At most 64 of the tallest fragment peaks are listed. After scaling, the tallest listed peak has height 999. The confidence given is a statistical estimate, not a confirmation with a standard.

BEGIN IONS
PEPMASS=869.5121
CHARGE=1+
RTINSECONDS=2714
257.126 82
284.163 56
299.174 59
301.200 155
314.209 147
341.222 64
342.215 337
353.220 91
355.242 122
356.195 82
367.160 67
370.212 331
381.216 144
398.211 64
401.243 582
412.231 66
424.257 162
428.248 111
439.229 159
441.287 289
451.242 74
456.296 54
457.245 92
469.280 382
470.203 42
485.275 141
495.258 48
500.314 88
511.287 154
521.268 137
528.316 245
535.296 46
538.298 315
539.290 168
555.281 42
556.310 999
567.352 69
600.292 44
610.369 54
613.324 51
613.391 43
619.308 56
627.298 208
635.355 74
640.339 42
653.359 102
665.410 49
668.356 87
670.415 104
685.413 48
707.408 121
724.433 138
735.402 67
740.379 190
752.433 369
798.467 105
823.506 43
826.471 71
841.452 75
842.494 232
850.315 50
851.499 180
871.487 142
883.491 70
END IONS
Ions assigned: 257.126 = b3+, 284.163 = int(VSP), 299.174 = int(QGL), 314.209 = y3+, 342.215 = a4+, 370.212 = b4+, 401.243 = y4+, 441.287 = a5+, 469.280 = b5+, 500.314 = y5+, 528.316 = a6+, 538.298 = b6-H2O+, 539.290 = b6-NH3+, 556.310 = b6+, 613.391 = y6+, 635.355 = b7-H2O+, 653.359 = b7+, 670.415 = y7+, 724.433 = a8+, 735.402 = b8-NH3+, 752.433 = b8+, 798.467 = y8+, 851.499 = parent-H2O+
Possible peptides:
1) AQGLVSPVV | 99%
PTMs: none
Monoisotopic mass: 868.5018 Da
Error: +3.5 ppm
From protein: UNC5C-like protein (UNC5CL, Q8IV45)
Position in protein: 156-164
Taxon: Homo sapiens
Neutral mass: 868.505 Da
Residues whose order the peaks leave open: none

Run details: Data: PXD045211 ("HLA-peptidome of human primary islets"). The biological source of the sample is Homo sapiens. Recorded for this sample: material: pancreatic islets; clinical group: non-diabetic donor; treatment: none (untreated); extract: HLA class I-bound peptides (W6/32 immunoprecipitation). The analysis was done without digesting the sample with a protease. Data were collected on timsTOF SCP.